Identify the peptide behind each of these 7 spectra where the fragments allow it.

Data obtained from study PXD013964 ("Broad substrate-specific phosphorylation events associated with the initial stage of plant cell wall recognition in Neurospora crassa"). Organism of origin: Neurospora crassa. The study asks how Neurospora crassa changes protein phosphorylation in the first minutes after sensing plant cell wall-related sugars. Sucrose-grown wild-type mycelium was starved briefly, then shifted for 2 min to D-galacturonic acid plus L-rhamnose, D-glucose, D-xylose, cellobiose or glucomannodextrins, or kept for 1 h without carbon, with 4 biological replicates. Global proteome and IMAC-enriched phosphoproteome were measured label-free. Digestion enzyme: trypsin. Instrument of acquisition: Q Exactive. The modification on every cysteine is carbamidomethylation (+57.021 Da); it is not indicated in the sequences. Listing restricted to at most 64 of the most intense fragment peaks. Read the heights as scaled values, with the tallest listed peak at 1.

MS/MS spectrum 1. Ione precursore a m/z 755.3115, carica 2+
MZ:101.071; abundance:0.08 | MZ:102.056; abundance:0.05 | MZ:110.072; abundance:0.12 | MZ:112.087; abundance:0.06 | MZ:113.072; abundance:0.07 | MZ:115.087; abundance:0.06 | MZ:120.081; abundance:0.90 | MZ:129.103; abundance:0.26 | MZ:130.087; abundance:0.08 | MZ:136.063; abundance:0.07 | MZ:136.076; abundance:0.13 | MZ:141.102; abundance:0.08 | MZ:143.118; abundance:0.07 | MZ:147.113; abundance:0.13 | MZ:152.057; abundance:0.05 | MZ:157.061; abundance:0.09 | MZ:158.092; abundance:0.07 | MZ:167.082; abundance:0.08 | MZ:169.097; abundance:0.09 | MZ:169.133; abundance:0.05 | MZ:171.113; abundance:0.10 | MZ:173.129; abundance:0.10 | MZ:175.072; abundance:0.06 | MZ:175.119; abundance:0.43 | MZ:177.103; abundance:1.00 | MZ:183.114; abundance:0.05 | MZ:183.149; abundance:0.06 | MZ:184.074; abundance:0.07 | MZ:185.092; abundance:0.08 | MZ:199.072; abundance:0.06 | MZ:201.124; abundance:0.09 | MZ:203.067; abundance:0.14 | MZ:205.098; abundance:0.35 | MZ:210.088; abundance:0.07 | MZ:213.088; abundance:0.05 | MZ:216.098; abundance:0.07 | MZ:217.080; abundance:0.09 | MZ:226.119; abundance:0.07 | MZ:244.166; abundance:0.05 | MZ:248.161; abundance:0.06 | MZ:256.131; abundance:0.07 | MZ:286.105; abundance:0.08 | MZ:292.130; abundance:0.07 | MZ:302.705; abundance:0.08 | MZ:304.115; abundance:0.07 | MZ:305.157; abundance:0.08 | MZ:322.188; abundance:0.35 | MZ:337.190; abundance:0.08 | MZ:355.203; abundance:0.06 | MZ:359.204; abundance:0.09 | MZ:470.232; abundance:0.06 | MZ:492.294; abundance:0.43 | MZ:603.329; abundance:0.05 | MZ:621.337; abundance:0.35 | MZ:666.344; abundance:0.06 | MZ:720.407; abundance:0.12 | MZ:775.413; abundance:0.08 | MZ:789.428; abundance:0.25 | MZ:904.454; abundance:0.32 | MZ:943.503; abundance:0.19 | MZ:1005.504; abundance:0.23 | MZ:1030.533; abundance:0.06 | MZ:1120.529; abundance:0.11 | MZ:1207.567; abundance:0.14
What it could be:
  GFSDTDS[Phospho]VEGIFR (confidence 90%)
Molecular formula: C62H93N16O26P
Precursor mass error: -6.6 ppm
Intensity explained: 64%
Bonds covered: 7 of 12
Ions assigned: Imm-E at 102.056 | Imm-R-17 at 112.087 | Imm-F at 120.081 | int(GI-28) at 143.118 | y1-17 at 158.092 | int(GI) at 171.113 | int(SD-28) at 175.072 | y1 at 175.119 | a2 at 177.103 | int(SD) at 203.067 | b2 at 205.098 | int(SDT-18) at 286.105 | b3 at 292.130 | int(SDT) at 304.115 | y2 at 322.188 | y4 at 492.294 | y5-18 at 603.329 | y5 at 621.337 | y6 at 720.407 | y7-98 at 789.428 | y8-98 at 904.454 | y9-98 at 1005.504 | y10-98 at 1120.529 | y11-98 at 1207.567

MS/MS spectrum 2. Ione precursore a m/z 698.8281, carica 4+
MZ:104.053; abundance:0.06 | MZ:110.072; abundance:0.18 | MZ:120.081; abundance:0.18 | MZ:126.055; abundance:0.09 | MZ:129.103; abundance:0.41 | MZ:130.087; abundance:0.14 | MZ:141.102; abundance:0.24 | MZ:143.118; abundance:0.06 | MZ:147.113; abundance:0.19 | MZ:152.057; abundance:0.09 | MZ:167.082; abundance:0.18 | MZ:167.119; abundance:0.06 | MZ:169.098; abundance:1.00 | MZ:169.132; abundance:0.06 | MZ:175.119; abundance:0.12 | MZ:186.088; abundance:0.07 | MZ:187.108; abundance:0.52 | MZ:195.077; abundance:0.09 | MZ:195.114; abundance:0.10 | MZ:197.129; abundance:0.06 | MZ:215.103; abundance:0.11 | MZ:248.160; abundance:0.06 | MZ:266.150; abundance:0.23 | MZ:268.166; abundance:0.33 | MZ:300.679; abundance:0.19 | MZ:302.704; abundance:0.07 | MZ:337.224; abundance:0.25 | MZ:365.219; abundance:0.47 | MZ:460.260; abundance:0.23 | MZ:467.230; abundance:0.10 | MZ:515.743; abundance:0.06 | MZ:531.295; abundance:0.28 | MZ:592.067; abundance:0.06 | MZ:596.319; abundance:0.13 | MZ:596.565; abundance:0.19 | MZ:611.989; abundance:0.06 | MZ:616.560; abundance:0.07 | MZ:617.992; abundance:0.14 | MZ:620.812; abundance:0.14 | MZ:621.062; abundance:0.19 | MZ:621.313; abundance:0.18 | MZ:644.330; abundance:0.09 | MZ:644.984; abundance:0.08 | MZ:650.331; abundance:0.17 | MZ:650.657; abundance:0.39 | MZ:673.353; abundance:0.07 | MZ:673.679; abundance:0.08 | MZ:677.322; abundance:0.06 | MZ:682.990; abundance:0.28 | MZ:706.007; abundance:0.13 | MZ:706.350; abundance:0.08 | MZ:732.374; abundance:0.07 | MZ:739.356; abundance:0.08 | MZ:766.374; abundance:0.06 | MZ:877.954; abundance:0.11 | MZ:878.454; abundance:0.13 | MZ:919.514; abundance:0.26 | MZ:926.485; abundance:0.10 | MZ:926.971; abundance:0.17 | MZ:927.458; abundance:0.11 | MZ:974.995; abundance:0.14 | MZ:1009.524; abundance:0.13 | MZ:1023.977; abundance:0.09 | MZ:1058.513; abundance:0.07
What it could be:
  DVPPAVPS[Phospho]PPSHSTRTS[Phospho]PPRPHSTK (confidence 55%)
  DVPPAVPS[Phospho]PPSHS[Phospho]TRTSPPRPHSTK (confidence 20%)
  DVPPAVPS[Phospho]PPSHST[Phospho]RTSPPRPHSTK (confidence 5%)
  DVPPAVPS[Phospho]PPSHSTRT[Phospho]SPPRPHSTK (confidence 5%)
  other (confidence 15%)
These differ only in where the modification sits.
Ions assigned for the leading candidate: Imm-H at 110.072 | y1-18 at 129.103 | y1-17 at 130.087 | y1 at 147.113 | a2 at 187.108 | b2 at 215.103 | y2 at 248.160 | int(PPA) at 266.150 | int(PAV) at 268.166 | int(VPPA) at 365.219 | y8(2+) at 460.260 | y17(3+) at 650.657 | y13(2+) at 766.374 | y16-98(2+) at 877.954 | y16-98(2+) isotope at 878.454 | y8 at 919.514 | y17-98(2+) at 926.485 | y19-98(2+) at 1058.513

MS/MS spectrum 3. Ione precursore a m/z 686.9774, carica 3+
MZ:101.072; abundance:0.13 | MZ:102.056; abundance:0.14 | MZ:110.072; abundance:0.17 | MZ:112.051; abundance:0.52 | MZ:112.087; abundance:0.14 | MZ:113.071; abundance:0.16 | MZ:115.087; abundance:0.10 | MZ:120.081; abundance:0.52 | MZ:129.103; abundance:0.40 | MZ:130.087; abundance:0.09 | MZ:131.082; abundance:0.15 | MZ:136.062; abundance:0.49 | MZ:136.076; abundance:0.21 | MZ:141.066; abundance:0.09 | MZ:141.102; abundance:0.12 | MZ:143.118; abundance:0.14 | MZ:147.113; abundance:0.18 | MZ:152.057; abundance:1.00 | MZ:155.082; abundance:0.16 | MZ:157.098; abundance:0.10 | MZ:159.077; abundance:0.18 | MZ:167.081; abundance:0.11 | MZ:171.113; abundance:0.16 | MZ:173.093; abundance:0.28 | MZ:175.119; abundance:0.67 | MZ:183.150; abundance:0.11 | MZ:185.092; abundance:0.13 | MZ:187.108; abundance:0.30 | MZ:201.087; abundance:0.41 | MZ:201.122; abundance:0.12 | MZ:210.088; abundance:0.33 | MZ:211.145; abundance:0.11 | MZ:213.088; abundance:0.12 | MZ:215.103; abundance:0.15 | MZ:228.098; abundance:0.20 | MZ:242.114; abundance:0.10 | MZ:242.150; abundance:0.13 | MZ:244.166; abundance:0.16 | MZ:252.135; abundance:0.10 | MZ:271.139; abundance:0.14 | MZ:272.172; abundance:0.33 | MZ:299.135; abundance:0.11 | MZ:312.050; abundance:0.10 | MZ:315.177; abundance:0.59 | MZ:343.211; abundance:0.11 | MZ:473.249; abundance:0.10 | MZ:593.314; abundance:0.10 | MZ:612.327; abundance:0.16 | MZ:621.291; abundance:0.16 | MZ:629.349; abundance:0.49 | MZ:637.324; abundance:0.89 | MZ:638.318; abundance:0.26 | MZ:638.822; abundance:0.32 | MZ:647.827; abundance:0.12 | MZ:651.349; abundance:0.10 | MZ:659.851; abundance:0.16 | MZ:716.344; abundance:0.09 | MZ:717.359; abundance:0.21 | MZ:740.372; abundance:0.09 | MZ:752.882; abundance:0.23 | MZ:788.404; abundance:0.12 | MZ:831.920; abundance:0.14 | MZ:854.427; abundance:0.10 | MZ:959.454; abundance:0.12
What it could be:
  ASS[Phospho]ASAADQALVYDPNSRR (confidence 80%)
  AS[Phospho]SASAADQALVYDPNSRR (confidence 15%)
  ASSAS[Phospho]AADQALVYDPNSRR (confidence 5%)
These differ only in where the modification sits.
Ions assigned for the leading candidate: Imm-Q at 101.072 | Imm-R-17 at 112.087 | a2 at 131.082 | Imm-Y at 136.076 | b2-18 at 141.066 | b2 at 159.077 | y1 at 175.119 | b3-98 at 228.098 | b4-98 at 299.135 | y5(2+) at 315.177 | y5-17 at 612.327 | y5 at 629.349 | y11(2+) at 659.851 | y12(2+) at 717.359 | y13(2+) at 752.882 | y14(2+) at 788.404 | y15(2+) at 831.920

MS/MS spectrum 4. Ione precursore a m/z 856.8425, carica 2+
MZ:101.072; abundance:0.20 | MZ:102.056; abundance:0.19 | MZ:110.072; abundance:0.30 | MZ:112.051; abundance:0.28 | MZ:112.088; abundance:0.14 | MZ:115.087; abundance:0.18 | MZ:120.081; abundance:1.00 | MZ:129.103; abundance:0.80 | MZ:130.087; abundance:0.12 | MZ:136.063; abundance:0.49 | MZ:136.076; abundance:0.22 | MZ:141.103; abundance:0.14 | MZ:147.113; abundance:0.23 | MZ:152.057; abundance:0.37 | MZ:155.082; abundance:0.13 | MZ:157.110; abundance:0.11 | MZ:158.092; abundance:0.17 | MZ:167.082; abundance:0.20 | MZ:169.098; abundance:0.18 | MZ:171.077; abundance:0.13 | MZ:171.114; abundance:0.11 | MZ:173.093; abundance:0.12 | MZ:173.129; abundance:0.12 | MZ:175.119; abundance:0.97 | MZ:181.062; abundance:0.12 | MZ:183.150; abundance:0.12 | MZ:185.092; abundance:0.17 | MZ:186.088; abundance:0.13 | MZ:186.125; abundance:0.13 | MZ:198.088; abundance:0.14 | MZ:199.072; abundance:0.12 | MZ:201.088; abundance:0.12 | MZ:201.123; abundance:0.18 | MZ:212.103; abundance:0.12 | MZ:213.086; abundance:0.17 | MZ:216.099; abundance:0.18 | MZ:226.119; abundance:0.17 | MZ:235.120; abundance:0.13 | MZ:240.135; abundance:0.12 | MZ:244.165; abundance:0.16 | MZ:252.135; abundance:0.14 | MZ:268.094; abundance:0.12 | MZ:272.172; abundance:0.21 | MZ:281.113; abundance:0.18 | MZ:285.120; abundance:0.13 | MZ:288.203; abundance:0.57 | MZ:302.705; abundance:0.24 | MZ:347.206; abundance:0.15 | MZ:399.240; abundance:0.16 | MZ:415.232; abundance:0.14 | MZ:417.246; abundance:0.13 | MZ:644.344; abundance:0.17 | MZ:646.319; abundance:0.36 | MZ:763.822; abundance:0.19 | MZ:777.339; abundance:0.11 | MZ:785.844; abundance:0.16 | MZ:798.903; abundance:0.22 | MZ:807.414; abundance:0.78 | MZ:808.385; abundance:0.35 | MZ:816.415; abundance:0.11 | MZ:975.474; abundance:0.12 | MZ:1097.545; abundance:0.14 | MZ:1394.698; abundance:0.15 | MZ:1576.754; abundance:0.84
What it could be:
  AS[Phospho]PAETS[Phospho]VTYEELR (confidence 20%)
  AS[Phospho]PAET[Phospho]SVTYEELR (confidence 20%)
  ASPAET[Phospho]S[Phospho]VTYEELR (confidence 10%)
  AS[Phospho]PAETSVT[Phospho]YEELR (confidence 5%)
  other (confidence 45%)
These differ only in where the modification sits.
Ions assigned for the leading candidate: Imm-E at 102.056 | Imm-R-17 at 112.088 | Imm-Y at 136.076 | y1-18 at 157.110 | y1-17 at 158.092 | y1 at 175.119 | y2 at 288.203 | y3-18 at 399.240 | y3 at 417.246

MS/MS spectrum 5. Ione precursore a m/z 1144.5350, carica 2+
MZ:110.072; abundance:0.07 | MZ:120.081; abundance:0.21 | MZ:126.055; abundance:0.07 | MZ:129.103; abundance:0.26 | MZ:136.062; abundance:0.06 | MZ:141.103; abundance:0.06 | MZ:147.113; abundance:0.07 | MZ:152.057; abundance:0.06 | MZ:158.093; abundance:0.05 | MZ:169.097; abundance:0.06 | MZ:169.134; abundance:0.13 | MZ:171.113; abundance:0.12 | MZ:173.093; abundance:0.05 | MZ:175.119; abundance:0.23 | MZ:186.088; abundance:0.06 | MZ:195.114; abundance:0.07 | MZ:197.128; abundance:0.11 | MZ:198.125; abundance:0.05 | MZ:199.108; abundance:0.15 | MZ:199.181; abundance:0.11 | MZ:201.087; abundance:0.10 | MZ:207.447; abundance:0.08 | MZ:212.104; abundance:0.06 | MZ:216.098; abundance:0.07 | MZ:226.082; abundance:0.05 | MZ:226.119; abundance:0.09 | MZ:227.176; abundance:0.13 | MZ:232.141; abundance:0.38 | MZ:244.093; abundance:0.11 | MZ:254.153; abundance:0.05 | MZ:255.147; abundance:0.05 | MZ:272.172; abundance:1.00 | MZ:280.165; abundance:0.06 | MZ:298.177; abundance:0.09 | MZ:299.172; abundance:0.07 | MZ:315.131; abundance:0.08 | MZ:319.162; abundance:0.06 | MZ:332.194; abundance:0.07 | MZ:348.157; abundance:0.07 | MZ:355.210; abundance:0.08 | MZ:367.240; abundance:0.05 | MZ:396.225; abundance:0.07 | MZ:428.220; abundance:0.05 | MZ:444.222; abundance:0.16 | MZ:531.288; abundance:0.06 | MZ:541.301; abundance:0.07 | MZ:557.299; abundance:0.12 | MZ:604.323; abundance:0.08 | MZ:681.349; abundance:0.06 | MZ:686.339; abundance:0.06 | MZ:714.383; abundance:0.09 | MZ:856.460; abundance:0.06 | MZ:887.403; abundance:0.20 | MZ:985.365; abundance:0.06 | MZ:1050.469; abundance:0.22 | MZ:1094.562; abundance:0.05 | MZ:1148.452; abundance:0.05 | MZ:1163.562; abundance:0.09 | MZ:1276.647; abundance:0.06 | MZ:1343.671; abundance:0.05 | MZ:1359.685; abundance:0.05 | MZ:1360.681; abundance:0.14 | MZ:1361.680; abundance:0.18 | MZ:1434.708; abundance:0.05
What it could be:
  ILANESQSALLYGGSEAMT[Phospho]PR (confidence 98%)
Molecular formula: C94H155N26O36PS
Precursor mass error: -0.1 ppm
Intensity explained: 38%
Bonds covered: 5 of 20
Ions assigned: y1-17 at 158.093 | y1 at 175.119 | a2 at 199.181 | b2 at 227.176 | y2-17 at 255.147 | y2 at 272.172 | int(LAN) at 299.172 | int(ANE) at 315.131 | y3-98 at 355.210 | b5 at 541.301 | y6-98 at 686.339 | y9-98 at 887.403 | y10-98 at 1050.469 | y10 at 1148.452 | y11-98 at 1163.562 | y12-98 at 1276.647 | b13-17 at 1343.671 | y14-98 at 1434.708

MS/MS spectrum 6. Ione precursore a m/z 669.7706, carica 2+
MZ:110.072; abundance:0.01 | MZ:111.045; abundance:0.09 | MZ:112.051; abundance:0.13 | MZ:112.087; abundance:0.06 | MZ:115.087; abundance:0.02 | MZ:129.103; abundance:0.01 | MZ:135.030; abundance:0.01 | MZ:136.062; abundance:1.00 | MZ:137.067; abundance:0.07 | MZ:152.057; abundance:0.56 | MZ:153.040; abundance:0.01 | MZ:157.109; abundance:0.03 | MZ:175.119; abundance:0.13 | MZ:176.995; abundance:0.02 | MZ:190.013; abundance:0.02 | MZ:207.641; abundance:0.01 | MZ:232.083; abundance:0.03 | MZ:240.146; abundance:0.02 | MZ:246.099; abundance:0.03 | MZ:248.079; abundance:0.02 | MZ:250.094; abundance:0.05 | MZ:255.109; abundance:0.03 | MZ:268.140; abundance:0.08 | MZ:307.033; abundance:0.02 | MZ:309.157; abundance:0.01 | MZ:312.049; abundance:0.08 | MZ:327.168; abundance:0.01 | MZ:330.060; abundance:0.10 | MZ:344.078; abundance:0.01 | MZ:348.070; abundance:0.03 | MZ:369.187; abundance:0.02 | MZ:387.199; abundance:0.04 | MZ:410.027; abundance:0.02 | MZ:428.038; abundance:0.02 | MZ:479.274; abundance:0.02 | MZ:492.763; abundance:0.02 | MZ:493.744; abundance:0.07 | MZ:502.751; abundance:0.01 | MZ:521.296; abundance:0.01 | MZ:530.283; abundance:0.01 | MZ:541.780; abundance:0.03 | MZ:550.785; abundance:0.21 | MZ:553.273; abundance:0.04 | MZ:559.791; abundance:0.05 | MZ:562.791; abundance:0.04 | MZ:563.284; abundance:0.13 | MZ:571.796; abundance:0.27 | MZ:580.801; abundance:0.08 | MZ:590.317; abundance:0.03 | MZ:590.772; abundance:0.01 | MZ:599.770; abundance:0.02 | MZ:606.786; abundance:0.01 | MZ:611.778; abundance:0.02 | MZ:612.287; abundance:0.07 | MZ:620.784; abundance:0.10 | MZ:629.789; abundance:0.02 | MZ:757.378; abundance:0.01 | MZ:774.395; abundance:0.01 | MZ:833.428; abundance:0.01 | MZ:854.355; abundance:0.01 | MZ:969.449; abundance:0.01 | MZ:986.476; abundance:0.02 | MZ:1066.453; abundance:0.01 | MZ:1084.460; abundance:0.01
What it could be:
  [Gln->pyro-Glu]-QRPRS[Phospho]PS[Phospho]PDR (confidence 90%)
Molecular formula: C48H81N19O22P2
Precursor mass error: -0.9 ppm
Intensity explained: 14%
Bonds covered: 4 of 9
Ions assigned: Imm-R-17 at 112.087 | y1-18 at 157.109 | y1 at 175.119 | a2 at 240.146 | b2 at 268.140 | y3-18 at 369.187 | y3 at 387.199 | b4 at 521.296 | y5-98 at 553.273 | b5-98 at 590.317 | precursor-98(2+) at 620.784 | b7-98 at 854.355 | b9-98 at 1066.453

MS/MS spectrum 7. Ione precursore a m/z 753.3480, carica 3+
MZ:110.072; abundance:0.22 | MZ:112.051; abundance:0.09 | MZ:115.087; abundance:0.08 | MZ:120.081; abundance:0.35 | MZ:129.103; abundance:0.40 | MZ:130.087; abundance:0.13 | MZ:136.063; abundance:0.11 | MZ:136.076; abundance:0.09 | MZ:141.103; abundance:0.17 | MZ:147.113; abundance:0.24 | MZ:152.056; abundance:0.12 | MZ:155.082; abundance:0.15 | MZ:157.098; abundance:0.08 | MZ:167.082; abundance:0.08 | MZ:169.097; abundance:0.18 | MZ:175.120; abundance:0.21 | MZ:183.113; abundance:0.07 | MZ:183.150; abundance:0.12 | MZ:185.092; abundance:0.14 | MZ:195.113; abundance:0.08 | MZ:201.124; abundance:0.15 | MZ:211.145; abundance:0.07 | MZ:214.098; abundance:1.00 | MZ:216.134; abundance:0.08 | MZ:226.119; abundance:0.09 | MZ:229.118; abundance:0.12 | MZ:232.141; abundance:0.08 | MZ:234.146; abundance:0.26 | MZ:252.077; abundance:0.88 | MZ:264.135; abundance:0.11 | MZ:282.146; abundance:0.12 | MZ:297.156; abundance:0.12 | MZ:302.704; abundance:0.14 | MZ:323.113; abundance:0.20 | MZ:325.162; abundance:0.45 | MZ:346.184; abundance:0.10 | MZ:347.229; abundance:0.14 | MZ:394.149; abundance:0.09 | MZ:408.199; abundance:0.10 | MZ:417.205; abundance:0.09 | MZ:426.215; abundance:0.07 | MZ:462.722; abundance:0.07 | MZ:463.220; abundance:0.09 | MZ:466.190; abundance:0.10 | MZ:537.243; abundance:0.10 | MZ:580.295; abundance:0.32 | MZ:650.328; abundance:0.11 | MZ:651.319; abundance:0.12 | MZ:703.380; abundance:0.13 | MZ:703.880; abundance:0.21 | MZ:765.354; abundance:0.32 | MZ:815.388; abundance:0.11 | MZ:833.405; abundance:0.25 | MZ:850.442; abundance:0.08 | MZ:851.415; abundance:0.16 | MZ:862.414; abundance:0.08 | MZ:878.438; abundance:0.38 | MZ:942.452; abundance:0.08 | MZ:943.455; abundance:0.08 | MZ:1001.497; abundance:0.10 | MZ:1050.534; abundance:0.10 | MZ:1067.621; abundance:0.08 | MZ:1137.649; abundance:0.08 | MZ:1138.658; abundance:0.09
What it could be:
  LDLDGHNLPPSPAPSS[Phospho]PHNGR (confidence 80%)
  LDLDGHNLPPSPAPS[Phospho]SPHNGR (confidence 15%)
  LDLDGHNLPPS[Phospho]PAPSSPHNGR (confidence 5%)
These differ only in where the modification sits.
Ions assigned for the leading candidate: Imm-H at 110.072 | y1 at 175.120 | a2 at 201.124 | b2 at 229.118 | y2 at 232.141 | int(PPS-18) at 264.135 | int(PPS) at 282.146 | y6-98(2+) at 325.162 | y3 at 346.184 | y8-98(2+) at 417.205 | y8(2+) at 466.190 | y5 at 580.295 | b6 at 651.319 | b7 at 765.354 | y8-98 at 833.405 | a8 at 850.442 | b8 at 878.438 | y10-98 at 1001.497